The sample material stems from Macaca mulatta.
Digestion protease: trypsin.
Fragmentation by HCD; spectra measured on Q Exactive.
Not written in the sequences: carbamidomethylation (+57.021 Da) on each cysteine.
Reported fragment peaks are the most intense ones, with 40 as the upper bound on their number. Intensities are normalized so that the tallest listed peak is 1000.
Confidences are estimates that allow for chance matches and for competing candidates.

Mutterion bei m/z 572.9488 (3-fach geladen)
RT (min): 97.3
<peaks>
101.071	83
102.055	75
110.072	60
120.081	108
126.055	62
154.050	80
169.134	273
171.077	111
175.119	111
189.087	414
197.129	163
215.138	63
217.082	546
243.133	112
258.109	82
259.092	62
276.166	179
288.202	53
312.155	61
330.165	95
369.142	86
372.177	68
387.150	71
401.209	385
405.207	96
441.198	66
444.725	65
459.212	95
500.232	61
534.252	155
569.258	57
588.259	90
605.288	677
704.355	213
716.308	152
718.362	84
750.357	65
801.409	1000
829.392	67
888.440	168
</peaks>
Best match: SELEEQLSPVAEETR - firm, 99%
Matched intensity: 88%
Bond coverage: 12 of 14
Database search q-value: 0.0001
Taxon: Macaca mulatta
Measured neutral mass: 1715.825 Da
Order not shown by the fragments: S1-E2, E5-Q6
Assigned peaks: 101.07 imm. Q, 102.06 imm. E, 169.13 internal PV-28, 175.12 y1, 189.09 a2, 197.13 internal PV, 215.14 internal EL-28, 217.08 b2, 243.13 internal EL, 258.11 internal EQ, 259.09 internal EE, 276.17 y2, 312.16 b3-18, 330.17 b3, 369.14 internal EEQ-18, 372.18 internal ELE, 387.15 internal EEQ, 401.21 y7^2+, 405.21 y3, 441.20 b4-18, 444.73 y8^2+, 459.21 b4, 500.23 internal LEEQ, 534.25 y4, 605.29 y5, 704.36 y6, 716.31 b6, 801.41 y7, 829.39 b7, 888.44 y8